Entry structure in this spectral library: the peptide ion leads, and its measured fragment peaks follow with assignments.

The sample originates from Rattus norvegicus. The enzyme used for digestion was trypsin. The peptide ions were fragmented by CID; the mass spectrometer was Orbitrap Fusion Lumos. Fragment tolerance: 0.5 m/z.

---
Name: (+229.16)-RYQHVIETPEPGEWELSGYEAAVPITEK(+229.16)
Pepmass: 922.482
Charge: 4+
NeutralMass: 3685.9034
productMz: [376.3, 408.9, 505.3, 513.9, 578.3, 606.4, 628.9, 742.0, 774.2, 815.6, 816.5, 817.5, 818.5, 825.4, 834.6, 865.8, 871.6, 877.7, 883.7, 895.4, 901.4, 915.5, 925.3, 948.8, 958.1, 959.1, 986.6, 990.4, 1028.2, 1041.2, 1055.7, 1061.8, 1097.8, 1098.7, 1103.5, 1104.9, 1141.2, 1169.8, 1315.9, 1387.0, 1387.8, 1436.6, 1437.5]
abundance: [1, 8, 2, 2, 1, 4, 2, 7, 2, 3, 49, 12, 2, 2, 3, 2, 1, 11, 3, 2, 26, 2, 3, 7, 100, 4, 2, 2, 4, 2, 1, 6, 3, 2, 2, 6, 1, 2, 1, 10, 1, 21, 5]
annotation: [null, "y5^2+", null, null, null, "y3", null, "b10^2+", null, null, "y5", "y5 isotope", null, null, "b19^3+", null, null, "b20^3+", "b13^2+", null, "b21^3+", "y6", null, null, "b23^3+", null, null, "b24^3+", "b25^3+", null, null, "b26^3+", "b16^2+", null, "y18^2+", "b27^3+", null, null, null, "b22^2+", null, "b23^2+", null]
ID confidence: 0.99

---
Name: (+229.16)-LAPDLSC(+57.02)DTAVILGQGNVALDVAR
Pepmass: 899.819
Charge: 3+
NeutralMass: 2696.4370
productMz: [345.2, 414.3, 460.2, 573.3, 592.8, 601.9, 628.5, 637.4, 644.3, 645.4, 663.6, 670.5, 687.1, 709.4, 734.5, 739.5, 743.4, 744.0, 790.6, 799.9, 800.6, 817.2, 823.6, 826.7, 828.3, 829.0, 836.1, 842.8, 845.5, 851.6, 854.3, 857.5, 858.5, 860.4, 862.6, 863.6, 865.4, 866.6, 872.4, 878.0, 878.8, 879.8, 880.8, 882.3, 883.4, 884.3, 887.2, 888.4, 889.3, 891.1, 912.9, 914.6, 915.5, 921.2, 922.0, 937.3, 938.7, 939.6, 952.0, 968.6, 993.3, 995.3, 996.4, 998.7, 1014.4, 1024.3, 1025.2, 1027.8, 1028.7, 1031.5, 1042.5, 1043.5, 1054.7, 1061.4, 1063.0, 1063.7, 1065.5, 1082.6, 1099.6, 1100.6, 1101.7, 1119.9, 1120.6, 1127.7, 1177.5, 1212.7, 1213.6, 1226.9, 1227.7, 1262.6, 1263.4, 1273.6, 1274.7, 1325.8, 1372.7, 1373.7, 1485.8, 1486.8, 1599.0, 1599.9]
abundance: [5, 7, 19, 12, 5, 6, 30, 21, 32, 9, 5, 6, 75, 13, 5, 6, 66, 51, 5, 20, 21, 6, 4, 5, 10, 15, 5, 6, 11, 5, 6, 16, 10, 5, 8, 5, 9, 5, 8, 5, 5, 6, 9, 9, 5, 6, 6, 8, 5, 7, 4, 29, 12, 29, 5, 6, 6, 5, 6, 5, 4, 6, 5, 5, 5, 6, 6, 100, 12, 5, 20, 11, 6, 4, 12, 17, 8, 7, 61, 26, 5, 27, 5, 6, 7, 12, 7, 13, 5, 16, 4, 8, 4, 5, 19, 11, 9, 8, 8, 4]
annotation: ["y3", "b2", "y4", "y5", null, null, null, "b10^2+", "y6", "y6 isotope", null, null, "b11^2+", null, null, "b5", "y7", null, null, "b13^2+", null, null, null, null, "b14^2+", null, null, null, null, null, null, "y8", "y8 isotope", null, null, null, null, null, null, null, null, null, null, null, null, null, null, null, null, null, null, "y9", "y9 isotope", "b16^2+", null, null, null, null, null, null, null, null, null, null, null, null, null, "b18^2+", null, null, "y10", "y10 isotope", null, null, "b19^2+", null, null, null, "y11", "y11 isotope", null, "b20^2+", null, null, null, "y12", "y12 isotope", "b22^2+", null, "b23^2+", null, "b10", "b10 isotope", "y13", "b11", "b11 isotope", "b12", "b12 isotope", "b13", "b13 isotope"]
ID confidence: 0.99

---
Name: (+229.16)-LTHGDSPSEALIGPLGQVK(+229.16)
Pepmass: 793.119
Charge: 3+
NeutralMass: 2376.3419
productMz: [376.2, 436.0, 464.3, 475.3, 521.0, 577.3, 577.9, 603.4, 604.4, 613.0, 654.0, 655.5, 660.4, 661.3, 669.5, 670.6, 687.5, 702.9, 712.1, 717.4, 725.0, 726.0, 726.8, 727.9, 729.4, 737.0, 739.4, 740.7, 746.5, 753.6, 754.6, 755.7, 757.1, 758.2, 760.3, 761.3, 762.2, 763.3, 765.3, 766.5, 768.6, 769.5, 771.4, 772.2, 773.4, 775.7, 777.4, 778.2, 779.2, 780.5, 781.6, 782.4, 783.5, 784.4, 785.1, 786.6, 833.5, 839.9, 845.7, 849.2, 857.3, 859.3, 860.0, 861.2, 862.5, 869.6, 870.5, 871.6, 872.6, 883.4, 886.1, 888.1, 889.3, 891.2, 897.4, 909.7, 927.6, 928.5, 943.0, 951.9, 952.5, 953.2, 962.4, 963.5, 991.5, 995.5, 1001.8, 1002.6, 1004.6, 1040.7, 1041.7, 1065.9, 1110.9, 1337.7, 1354.7, 1427.7, 1450.8, 1451.8, 1507.9, 1508.9]
abundance: [15, 14, 11, 10, 5, 4, 3, 9, 4, 24, 3, 6, 18, 4, 80, 3, 3, 3, 11, 4, 3, 69, 12, 4, 3, 3, 4, 3, 4, 10, 100, 4, 3, 7, 6, 8, 7, 3, 5, 5, 9, 3, 7, 7, 4, 3, 18, 7, 3, 10, 4, 5, 3, 10, 4, 4, 3, 3, 4, 3, 3, 13, 11, 3, 3, 3, 42, 15, 3, 3, 3, 14, 3, 3, 3, 4, 52, 22, 6, 11, 9, 4, 5, 3, 5, 5, 38, 4, 3, 12, 5, 3, 6, 3, 7, 4, 8, 4, 6, 3]
annotation: ["y1", "y6^2+", "y7^2+", "y2", null, null, null, "y3", "y3 isotope", "y10^2+ or b10^2+", null, null, "y4", "y4 isotope", "b11^2+", null, null, null, "y12-H2O^2+", null, null, "b12^2+", null, null, null, null, null, null, null, null, "b13^2+", null, null, null, null, null, null, null, null, null, null, null, null, null, null, null, null, null, null, null, null, null, null, null, null, null, null, null, null, null, null, "b15^2+", null, null, null, null, "y6", "y6 isotope", null, null, null, "b16^2+", null, null, null, null, "y7", "y7 isotope", null, "b17^2+", null, null, null, null, null, null, "b18^2+", null, null, "y8", "y8 isotope", null, null, "b11", null, null, "b12", "b12 isotope", "b13", "b13 isotope"]
ID confidence: 0.99

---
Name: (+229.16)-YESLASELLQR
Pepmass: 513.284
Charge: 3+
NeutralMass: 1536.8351
productMz: [175.0, 199.1, 287.0, 303.1, 304.1, 307.1, 325.1, 329.9, 348.2, 349.6, 352.8, 355.1, 361.7, 364.5, 367.2, 372.1, 373.1, 373.8, 376.3, 377.1, 388.5, 395.2, 397.3, 398.4, 399.4, 400.2, 401.2, 408.8, 413.2, 414.2, 415.2, 416.2, 417.2, 419.1, 423.0, 428.4, 430.8, 431.7, 433.0, 438.9, 440.7, 447.6, 449.0, 451.0, 452.1, 453.1, 454.2, 455.1, 456.7, 459.2, 460.9, 463.8, 465.3, 466.7, 467.4, 468.9, 470.0, 471.0, 472.3, 473.1, 477.1, 483.0, 485.3, 491.1, 493.1, 495.1, 496.3, 497.3, 499.2, 501.5, 504.3, 505.5, 507.3, 529.3, 530.4, 549.2, 553.0, 561.7, 562.4, 591.4, 609.3, 618.4, 658.3, 659.4, 682.2, 682.9, 704.1, 722.3, 723.4, 745.3, 746.2, 750.5, 759.2, 793.4, 794.3, 816.5, 821.3, 926.5, 1009.5, 1010.5]
abundance: [6, 4, 2, 16, 4, 2, 22, 3, 5, 2, 5, 2, 5, 5, 2, 3, 11, 4, 2, 2, 2, 2, 28, 3, 7, 63, 5, 10, 4, 4, 79, 48, 5, 3, 10, 3, 4, 8, 13, 4, 14, 5, 9, 6, 6, 3, 4, 3, 5, 3, 3, 7, 3, 7, 5, 19, 2, 4, 4, 3, 23, 5, 35, 8, 7, 100, 51, 5, 3, 32, 33, 15, 61, 27, 4, 6, 5, 53, 18, 3, 9, 85, 6, 3, 4, 3, 3, 15, 6, 13, 6, 3, 3, 17, 4, 3, 5, 3, 10, 4]
annotation: ["y1", null, null, "y2", null, null, null, null, null, null, null, null, null, null, null, null, "y6^2+", null, null, null, null, null, "b5^2+", null, null, null, null, "y7^2+", null, null, null, "y3", "y3 isotope", null, null, null, null, null, null, null, "b6^2+", null, null, null, null, null, null, null, null, null, null, null, "y8^2+", null, null, null, null, null, null, null, null, null, null, null, null, null, null, null, null, null, null, null, "parent-H2O^3+", "y4", "y4 isotope", null, null, "b8^2+", null, null, "b3", "b9^2+", "y5", "y5 isotope", null, null, null, "b4", "b4 isotope", "y6", "y6 isotope", null, null, "b5", "b5 isotope", "y7", null, null, "b7", "b7 isotope"]
ID confidence: 0.99

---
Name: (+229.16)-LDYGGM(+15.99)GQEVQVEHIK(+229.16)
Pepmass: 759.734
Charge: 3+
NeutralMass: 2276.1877
productMz: [313.8, 376.2, 427.9, 441.8, 458.3, 483.3, 489.3, 490.3, 491.8, 502.4, 525.4, 534.3, 541.5, 567.0, 570.9, 590.0, 599.0, 606.0, 621.3, 626.4, 627.3, 648.4, 655.2, 678.3, 690.4, 698.1, 711.7, 712.5, 718.8, 728.0, 729.9, 732.8, 735.4, 737.5, 738.6, 740.0, 753.9, 854.5, 855.5, 863.1, 878.7, 881.1, 882.4, 883.3, 895.1, 910.7, 919.7, 951.7, 964.7, 968.0, 982.6, 983.6, 1060.4, 1061.2, 1067.5, 1081.7, 1132.5, 1137.5, 1196.6, 1197.6, 1295.6, 1296.6, 1651.8]
abundance: [2, 7, 1, 2, 4, 1, 6, 1, 1, 1, 1, 2, 3, 2, 4, 1, 8, 1, 1, 8, 2, 1, 1, 1, 4, 2, 1, 2, 3, 1, 2, 5, 2, 5, 100, 2, 2, 5, 2, 3, 1, 2, 3, 1, 7, 5, 2, 7, 1, 1, 3, 1, 3, 2, 2, 1, 1, 1, 3, 1, 2, 1, 1]
annotation: [null, "y1", null, null, "b2", null, "y2", "y2 isotope", null, null, null, null, "y7^2+", null, null, null, "b9^2+", null, null, "y3", "y3 isotope", null, null, null, null, null, null, null, null, null, null, null, null, "y4-H2O", null, null, null, "y5", "y5 isotope", null, null, null, "b6", "b6 isotope", "b14^2+", "y14^2+", null, "b15^2+", null, null, "y6", "y6 isotope", null, null, "b8", null, null, null, "b9", "b9 isotope", null, null, "b13"]
ID confidence: 0.99